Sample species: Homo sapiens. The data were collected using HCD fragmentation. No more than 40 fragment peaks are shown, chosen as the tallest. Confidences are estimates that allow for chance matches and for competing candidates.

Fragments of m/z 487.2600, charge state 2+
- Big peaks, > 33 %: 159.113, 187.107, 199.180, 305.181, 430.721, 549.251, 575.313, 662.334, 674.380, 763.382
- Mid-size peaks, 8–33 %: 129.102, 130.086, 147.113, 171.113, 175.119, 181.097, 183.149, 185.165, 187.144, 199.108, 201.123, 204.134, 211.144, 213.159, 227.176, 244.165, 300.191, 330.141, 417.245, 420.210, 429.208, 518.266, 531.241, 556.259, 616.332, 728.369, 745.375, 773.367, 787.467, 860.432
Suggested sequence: IPTIEDTGK - 90%
Modified residues: none
Molecular formula: C42H72N10O16
Precursor mass error: -7.5 ppm
Bond coverage: 8 of 8
Organism: Homo sapiens
Precursor neutral mass: 972.505 Da
Order not fixed by the main ion series: none
Fragment ions:
129.102,y1-H2O
130.086,y1-NH3
147.113,y1
171.113,internal-PT-CO
181.097,internal-PT-H2O
183.149,a2
187.107,y2-NH3
199.108,internal-PT
204.134,y2
211.144,b2
305.181,y3
420.210,y4
430.721,y8(2+)
531.241,y5-H2O
549.251,y5
556.259,internal-PTIED
662.334,y6
745.375,y7-H2O
763.382,y7
860.432,y8